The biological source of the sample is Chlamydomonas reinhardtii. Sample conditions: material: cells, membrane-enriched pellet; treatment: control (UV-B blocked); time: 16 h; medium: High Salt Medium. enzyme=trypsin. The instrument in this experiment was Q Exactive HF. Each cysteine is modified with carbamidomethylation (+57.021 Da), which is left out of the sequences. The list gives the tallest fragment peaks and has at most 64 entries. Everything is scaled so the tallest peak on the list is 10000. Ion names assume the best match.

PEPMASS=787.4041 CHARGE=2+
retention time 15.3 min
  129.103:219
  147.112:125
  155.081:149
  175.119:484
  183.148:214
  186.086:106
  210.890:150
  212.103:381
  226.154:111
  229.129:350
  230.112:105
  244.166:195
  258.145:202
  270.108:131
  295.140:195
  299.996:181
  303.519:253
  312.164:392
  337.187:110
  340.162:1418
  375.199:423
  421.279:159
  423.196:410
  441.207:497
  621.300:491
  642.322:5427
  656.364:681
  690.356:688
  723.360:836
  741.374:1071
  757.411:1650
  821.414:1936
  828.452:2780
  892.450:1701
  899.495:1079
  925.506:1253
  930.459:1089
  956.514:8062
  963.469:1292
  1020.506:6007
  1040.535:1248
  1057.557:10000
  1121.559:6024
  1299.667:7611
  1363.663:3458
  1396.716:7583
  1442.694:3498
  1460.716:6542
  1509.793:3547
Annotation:
175.119	y1 +R
375.199	y3 +AE
621.300	y5 +M(+15.99)V
821.414	y7 +TV
892.450	y8 +A
1020.506	y10 +GA
1121.559	y11 +T
1363.663	y14 +GGQ
1460.716	y15 +P
828.452	y8-CH4SO
899.495	y9-CH4SO
956.514	y10-CH4SO
1057.557	y11-CH4SO
1299.667	y14-CH4SO
1396.716	y15-CH4SO
1442.694	y15-H2O
183.148	a2
212.103	internal PGG
230.112	internal TGA
340.162	internal PGGQ
441.207	internal PGGQT
Candidates:
  IPGGQTGAATVM(+15.99)VAER - 99%
Mods: oxidation on M12; Error: +0.4 ppm; Bond coverage: 9 of 15; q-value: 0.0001; Source protein: Fatty acid photodecarboxylase, chloroplastic (FAP, A8JHB7); Organism: Chlamydomonas reinhardtii; Measured neutral mass: 1572.794 Da